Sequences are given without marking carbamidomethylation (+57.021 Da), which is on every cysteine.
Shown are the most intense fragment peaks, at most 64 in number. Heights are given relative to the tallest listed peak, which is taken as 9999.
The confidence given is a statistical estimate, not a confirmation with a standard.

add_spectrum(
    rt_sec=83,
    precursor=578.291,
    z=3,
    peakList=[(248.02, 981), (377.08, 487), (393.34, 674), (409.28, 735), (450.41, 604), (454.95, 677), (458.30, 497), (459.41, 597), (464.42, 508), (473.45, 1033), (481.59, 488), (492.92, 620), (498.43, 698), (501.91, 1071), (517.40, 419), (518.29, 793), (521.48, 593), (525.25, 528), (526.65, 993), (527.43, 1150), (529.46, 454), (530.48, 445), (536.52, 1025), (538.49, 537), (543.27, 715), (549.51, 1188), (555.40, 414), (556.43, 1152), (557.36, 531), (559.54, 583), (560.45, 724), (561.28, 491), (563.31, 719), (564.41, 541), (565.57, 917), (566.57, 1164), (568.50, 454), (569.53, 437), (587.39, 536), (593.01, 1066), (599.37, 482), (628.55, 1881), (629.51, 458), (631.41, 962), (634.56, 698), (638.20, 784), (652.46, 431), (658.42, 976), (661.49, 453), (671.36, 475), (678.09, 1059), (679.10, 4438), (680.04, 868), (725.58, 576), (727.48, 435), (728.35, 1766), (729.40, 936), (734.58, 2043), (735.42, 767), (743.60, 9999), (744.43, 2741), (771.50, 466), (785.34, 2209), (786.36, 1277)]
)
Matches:
#1 SCQ[+0.9840]TALYHIAEALVR - 95%
Calculated mass: 1731.8614 Da
Matched intensity: 41%
Bonds covered: 9 of 14
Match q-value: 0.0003
Precursor neutral mass: 1731.851 Da
Peak labels:
458.30: y4
587.39: y5
658.42: y6
771.50: y7
536.52: y9^2
593.01: y10^2
628.55: y11^2
679.10: y12^2
743.60: y13^2
248.02: b2
377.08: b3
527.43: y9-H2O^2
734.58: y13-H2O^2
549.51: y14^3 or b5

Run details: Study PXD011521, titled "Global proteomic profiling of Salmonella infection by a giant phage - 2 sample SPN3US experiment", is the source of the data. The proteins underwent trypsin digestion. Spectrometer: LTQ Orbitrap Velos. Fragment tolerance: 0.5 m/z.